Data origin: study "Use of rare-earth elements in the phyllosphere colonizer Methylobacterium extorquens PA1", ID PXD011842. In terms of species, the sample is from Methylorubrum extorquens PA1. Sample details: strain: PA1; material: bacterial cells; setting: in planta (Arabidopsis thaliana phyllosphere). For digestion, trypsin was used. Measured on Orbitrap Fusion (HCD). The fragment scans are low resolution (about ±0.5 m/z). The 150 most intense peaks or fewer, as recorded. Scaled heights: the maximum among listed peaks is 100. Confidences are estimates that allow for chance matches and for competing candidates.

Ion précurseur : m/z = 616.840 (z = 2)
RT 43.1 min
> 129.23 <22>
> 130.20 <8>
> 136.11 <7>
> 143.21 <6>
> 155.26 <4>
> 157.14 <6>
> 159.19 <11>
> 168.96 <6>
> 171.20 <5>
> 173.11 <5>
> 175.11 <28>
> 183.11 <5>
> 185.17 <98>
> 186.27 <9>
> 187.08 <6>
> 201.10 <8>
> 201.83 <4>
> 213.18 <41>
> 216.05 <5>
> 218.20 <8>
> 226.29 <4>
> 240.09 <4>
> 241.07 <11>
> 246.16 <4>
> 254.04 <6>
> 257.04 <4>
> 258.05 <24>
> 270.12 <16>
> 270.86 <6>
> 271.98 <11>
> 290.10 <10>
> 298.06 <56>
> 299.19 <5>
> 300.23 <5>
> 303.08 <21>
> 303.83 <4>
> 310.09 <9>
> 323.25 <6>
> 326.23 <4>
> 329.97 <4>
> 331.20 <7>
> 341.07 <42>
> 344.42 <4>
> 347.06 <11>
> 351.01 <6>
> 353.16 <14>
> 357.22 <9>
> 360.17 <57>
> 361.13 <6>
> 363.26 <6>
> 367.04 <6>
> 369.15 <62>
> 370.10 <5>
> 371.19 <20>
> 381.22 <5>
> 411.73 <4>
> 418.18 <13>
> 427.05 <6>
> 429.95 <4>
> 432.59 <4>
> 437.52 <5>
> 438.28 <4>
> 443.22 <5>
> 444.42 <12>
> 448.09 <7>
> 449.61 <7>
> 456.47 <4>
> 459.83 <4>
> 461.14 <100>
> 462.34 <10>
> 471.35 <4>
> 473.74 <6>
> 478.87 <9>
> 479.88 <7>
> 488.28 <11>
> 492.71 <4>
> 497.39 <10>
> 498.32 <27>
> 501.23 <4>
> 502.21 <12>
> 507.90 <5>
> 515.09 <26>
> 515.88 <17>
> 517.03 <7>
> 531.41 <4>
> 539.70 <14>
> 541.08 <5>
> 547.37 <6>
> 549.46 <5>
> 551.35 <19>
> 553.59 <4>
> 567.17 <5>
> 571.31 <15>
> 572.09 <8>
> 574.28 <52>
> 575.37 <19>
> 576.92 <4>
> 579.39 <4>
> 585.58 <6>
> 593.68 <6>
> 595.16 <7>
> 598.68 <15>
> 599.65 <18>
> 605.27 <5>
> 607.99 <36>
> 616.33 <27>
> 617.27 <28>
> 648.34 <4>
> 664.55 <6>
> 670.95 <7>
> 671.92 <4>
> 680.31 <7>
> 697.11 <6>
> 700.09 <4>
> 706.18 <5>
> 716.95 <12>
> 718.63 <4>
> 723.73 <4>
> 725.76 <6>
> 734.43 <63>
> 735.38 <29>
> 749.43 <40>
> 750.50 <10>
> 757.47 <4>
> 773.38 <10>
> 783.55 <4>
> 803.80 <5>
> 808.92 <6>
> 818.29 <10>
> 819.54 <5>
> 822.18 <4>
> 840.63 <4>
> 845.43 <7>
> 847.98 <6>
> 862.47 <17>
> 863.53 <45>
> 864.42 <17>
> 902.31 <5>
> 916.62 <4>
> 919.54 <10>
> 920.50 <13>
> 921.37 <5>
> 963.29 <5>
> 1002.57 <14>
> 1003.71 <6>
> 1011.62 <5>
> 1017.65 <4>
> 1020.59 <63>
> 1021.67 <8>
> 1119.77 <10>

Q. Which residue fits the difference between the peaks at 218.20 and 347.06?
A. The separation is 128.86, consistent with glutamate (E) at residue mass 129.04.

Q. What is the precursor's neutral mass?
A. With 1.00728 as the proton mass, (m/z − 1.00728) × 2 = 1231.665 Da.

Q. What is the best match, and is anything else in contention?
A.
1. IVGTISDVTEAK (confidence 99%)

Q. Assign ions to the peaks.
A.
- y1-H2O, 129.23
- a2, 185.17
- b2, 213.18
- y2, 218.20
- b3, 270.12
- y3, 347.06
- b4-H2O, 353.16
- b4, 371.19
- y5, 547.37
- b6, 571.31
- prec-H2O(2+), 607.99
- y7, 749.43
- y7 M+1, 750.50
- y8, 862.47
- y10-H2O, 1002.57
- y10-H2O M+1, 1003.71
- y10, 1020.59
- y10 M+1, 1021.67
- y11, 1119.77

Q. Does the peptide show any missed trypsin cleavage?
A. Missed sites: 0.

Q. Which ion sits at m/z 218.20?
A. m/z 218.20 is identified as y2, representing the last 2 residues (AK), charge 1+.